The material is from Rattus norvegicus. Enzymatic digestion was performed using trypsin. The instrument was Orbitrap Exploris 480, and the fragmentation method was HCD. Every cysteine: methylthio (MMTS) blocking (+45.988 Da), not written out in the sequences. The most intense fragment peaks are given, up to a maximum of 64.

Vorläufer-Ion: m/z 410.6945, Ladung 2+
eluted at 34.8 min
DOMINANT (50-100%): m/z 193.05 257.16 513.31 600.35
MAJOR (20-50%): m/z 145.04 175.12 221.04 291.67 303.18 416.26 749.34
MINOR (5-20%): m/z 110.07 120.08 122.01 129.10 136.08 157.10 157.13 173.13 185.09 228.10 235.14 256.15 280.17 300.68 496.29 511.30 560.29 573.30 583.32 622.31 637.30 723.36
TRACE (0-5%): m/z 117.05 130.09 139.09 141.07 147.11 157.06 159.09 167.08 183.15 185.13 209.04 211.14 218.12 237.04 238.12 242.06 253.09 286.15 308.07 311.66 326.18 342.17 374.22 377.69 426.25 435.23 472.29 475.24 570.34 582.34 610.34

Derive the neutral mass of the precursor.
First m/z − 1.00728, then × 2: 819.374 Da.

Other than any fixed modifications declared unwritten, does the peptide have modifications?
No reportable modification.

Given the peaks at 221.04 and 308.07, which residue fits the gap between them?
With a residue mass of 87.03, serine (S) matches the gap of 87.03.

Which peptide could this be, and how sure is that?
ACSPLQR
Match probability: 0.99

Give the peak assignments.
mz,ion
600.35,y5
513.31,y4
193.05,a2
257.16,y4^2
221.04,b2
416.26,y3
291.67,y5-H2O^2
303.18,y2
175.12,y1
749.34,y6
300.68,y5^2
157.10,internal-SP-CO
583.32,y5-NH3
496.29,y4-NH3
185.09,internal-SP
183.15,internal-PL-CO
286.15,y2-NH3
237.04,internal-CS
209.04,internal-CS-CO
167.08,internal-SP-H2O
582.34,y5-H2O
308.07,b3
211.14,internal-PL

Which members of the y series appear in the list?
y1, y2, y3, y4, y5 and y6.

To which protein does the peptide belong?
Dihydropyrimidine dehydrogenase [NADP(+)] (Dpyd, O89000), residues 903 to 909 (other genes whose proteins hold it: 1).

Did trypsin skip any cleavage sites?
None were missed.

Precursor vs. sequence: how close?
A theoretical m/z of 410.6938 puts the error at +1.6 ppm.